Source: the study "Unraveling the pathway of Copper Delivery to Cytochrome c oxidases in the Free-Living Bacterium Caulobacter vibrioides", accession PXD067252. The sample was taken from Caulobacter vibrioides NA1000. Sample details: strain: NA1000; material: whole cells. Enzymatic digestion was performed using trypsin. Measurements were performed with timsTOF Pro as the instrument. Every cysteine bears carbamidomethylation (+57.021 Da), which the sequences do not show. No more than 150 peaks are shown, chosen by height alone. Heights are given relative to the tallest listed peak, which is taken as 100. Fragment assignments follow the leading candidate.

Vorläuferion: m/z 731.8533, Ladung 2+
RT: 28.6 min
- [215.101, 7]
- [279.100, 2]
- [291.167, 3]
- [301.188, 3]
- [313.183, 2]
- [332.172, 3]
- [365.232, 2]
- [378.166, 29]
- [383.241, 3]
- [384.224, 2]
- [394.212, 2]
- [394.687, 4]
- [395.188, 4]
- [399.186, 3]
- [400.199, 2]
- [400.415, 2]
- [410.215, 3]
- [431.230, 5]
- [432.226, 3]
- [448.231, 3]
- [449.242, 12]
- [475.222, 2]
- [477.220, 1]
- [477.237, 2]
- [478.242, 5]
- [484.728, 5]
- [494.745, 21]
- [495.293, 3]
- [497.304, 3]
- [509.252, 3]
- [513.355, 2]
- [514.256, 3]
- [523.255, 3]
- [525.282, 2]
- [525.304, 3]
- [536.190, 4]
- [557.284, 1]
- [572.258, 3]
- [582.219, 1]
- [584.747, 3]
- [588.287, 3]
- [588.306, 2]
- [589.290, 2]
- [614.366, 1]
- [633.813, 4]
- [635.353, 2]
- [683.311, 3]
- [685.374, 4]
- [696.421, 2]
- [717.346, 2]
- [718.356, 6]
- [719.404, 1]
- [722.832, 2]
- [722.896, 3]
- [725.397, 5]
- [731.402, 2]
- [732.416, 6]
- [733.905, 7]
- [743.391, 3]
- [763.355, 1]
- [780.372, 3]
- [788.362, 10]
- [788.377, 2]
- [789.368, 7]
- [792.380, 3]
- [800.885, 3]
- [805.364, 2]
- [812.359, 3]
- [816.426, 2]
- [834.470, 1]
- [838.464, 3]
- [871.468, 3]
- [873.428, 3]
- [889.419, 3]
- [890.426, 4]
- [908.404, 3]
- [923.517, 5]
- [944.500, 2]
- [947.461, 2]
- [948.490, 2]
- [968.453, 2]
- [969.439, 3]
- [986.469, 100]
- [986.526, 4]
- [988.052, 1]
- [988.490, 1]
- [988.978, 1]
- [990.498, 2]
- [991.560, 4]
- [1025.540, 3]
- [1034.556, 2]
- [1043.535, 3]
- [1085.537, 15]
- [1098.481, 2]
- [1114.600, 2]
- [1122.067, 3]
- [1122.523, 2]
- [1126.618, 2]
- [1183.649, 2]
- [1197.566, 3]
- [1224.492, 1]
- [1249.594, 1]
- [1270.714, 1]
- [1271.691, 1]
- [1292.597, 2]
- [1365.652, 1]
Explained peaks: 588.29 [y4], 788.36 [y6], 394.69 [y6(2+)], 889.42 [y7], 986.47 [y8], 1085.54 [y9], 215.10 [b2], 378.17 [b3], 477.24 [b4], 968.45 [y8-H2O], 969.44 [y8-NH3], 484.73 [y8-H2O(2+)], 449.24 [a4], 279.10 [internal DY], 399.19 [internal PTAE], 475.22 [internal DYVP], 683.31 [internal PTAEHF], 395.19 [y6(2+) 13C], 589.29 [y4 13C], 789.37 [y6 13C]
ID: VDYVPTAEHFER
Reliability: almost certain
Modified residues: none
Elemental formula: C66H95N17O21
Mass error: +2.2 ppm
Stretches of unproven order: V1-D2, A7-E8, H9-R12